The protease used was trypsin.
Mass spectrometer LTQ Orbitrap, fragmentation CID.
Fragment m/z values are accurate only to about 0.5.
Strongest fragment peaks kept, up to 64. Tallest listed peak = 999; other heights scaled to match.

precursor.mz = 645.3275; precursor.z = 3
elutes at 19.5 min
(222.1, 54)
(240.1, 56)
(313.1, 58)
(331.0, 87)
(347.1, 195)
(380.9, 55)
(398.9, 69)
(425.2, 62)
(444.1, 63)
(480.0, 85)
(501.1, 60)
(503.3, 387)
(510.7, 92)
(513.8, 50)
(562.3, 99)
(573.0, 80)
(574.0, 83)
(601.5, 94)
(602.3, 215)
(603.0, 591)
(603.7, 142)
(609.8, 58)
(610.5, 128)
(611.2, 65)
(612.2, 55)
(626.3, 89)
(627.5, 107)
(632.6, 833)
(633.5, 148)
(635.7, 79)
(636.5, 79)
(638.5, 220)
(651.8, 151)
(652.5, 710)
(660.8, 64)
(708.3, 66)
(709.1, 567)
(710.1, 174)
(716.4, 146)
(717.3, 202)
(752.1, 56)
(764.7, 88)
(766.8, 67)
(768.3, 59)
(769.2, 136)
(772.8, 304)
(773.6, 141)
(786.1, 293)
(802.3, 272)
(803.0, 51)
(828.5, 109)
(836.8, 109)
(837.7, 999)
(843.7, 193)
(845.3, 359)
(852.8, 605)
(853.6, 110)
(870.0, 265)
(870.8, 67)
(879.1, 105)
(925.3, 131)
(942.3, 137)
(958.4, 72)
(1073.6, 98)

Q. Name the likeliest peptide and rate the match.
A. TKTAVLNADDETIHSYR
P(correct): 0.99

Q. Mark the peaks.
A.
313.1,b3-H2O
425.2,y3
510.7,y8++
562.3,y4
603.7,y10++
651.8,y11-H2O++
660.8,y11++
708.3,y12-H2O++
717.3,y12++
766.8,y13++
802.3,y14++
852.8,y15++

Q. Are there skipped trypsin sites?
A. 1, on the C-terminal side of K2.